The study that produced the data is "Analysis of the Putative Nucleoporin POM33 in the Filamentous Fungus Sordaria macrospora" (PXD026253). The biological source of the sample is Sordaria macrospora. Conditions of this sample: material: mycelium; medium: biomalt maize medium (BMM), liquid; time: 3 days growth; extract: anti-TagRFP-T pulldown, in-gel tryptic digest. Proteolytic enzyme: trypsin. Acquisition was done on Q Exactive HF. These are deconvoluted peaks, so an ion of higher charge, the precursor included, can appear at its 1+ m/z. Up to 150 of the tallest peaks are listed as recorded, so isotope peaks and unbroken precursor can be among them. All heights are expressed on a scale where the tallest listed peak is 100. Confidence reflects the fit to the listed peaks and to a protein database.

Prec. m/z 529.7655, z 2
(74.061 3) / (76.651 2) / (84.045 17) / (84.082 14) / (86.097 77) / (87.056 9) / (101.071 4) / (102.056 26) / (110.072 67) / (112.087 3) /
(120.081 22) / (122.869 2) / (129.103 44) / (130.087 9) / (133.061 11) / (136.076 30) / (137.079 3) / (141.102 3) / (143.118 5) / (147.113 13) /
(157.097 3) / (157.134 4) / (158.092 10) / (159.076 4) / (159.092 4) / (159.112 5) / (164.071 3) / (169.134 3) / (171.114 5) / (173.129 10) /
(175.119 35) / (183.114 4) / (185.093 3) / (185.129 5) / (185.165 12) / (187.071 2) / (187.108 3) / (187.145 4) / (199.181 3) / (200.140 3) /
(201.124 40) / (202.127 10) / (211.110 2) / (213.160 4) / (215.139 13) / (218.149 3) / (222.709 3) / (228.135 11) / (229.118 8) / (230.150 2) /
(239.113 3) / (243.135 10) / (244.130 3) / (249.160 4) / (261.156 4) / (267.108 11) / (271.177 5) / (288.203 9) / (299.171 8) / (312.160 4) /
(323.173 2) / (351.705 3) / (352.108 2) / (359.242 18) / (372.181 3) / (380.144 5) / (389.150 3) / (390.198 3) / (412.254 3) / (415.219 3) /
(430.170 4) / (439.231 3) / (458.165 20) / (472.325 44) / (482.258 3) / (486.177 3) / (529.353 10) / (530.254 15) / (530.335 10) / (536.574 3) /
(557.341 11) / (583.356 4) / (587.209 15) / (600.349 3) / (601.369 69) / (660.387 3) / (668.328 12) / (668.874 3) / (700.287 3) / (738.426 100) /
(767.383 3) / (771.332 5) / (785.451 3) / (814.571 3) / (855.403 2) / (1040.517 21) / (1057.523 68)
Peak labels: 175.119 is y1, 288.203 is y2, 359.242 is y3, 472.325 is y4, 601.369 is y5, 738.426 is y6, 458.165 is b3, 587.209 is b4, 771.332 is b6, 158.092 is y1-17, 271.177 is y2-17, 583.356 is y5-18, 164.071 is a1, 430.170 is a3, 157.134 is int. LA-28, 185.129 is int. LA, 215.139 is int. EL-28, 239.113 is int. EH-28, 243.135 is int. EL, 267.108 is int. EH, 84.045 is imm. E-18, 86.097 is imm. L/I, 102.056 is imm. E, 110.072 is imm. H, 112.087 is imm. R-17, 136.076 is imm. Y, 137.079 is imm. Y 13C
Best hit: (fo)-YEHELALR
Probability: 85%
Mods: formylation on the N-terminus; Elemental formula: C47H71N13O15; Error: -2.7 ppm; Protein: Keratin, type I cytoskeletal 16 (KRT16, P08779); Position in protein: 206-213; Species: Homo sapiens